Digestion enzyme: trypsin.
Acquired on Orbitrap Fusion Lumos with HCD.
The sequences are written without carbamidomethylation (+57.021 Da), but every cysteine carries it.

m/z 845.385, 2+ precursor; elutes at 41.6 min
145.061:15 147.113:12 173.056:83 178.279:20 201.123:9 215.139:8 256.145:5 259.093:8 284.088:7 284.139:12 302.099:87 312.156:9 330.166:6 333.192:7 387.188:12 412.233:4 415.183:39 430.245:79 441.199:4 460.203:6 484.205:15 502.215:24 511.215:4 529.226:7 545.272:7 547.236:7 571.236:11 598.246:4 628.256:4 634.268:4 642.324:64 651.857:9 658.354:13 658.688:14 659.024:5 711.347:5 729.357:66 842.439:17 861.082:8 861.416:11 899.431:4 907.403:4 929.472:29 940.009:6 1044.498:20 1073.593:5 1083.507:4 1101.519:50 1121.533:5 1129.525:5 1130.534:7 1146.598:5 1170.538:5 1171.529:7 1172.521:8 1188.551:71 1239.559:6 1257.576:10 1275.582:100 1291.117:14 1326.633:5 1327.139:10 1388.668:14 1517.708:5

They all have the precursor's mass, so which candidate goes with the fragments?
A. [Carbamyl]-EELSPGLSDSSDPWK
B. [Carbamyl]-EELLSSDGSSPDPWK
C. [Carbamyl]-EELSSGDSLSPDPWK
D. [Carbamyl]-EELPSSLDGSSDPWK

Best fit: C

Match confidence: 90%
Peak assignments: a1 = 145.061; y1 = 147.113; b1 = 173.056; int(LS) = 201.123; int(PW-CO) = 256.145; b2-H2O = 284.088; int(PW) = 284.139; b2 = 302.099; int(ELS-H2O) = 312.156; int(ELS) = 330.166; y2 = 333.192; a3 = 387.188; y3-H2O = 412.233; b3 = 415.183; y3 = 430.245; b4-H2O = 484.205; b4 = 502.215; y4 = 545.272; b5-H2O = 571.236; b6-H2O = 628.256; y5 = 642.324; y6-H2O = 711.347; y6 = 729.357; y7 = 842.439; y8 = 929.472; y9 = 1044.498; y10-H2O = 1083.507; y10 = 1101.519; y11-H2O = 1170.538; y11-NH3 = 1171.529; y11 = 1188.551; y12-H2O = 1257.576; y12 = 1275.582; y13 = 1388.668; y14 = 1517.708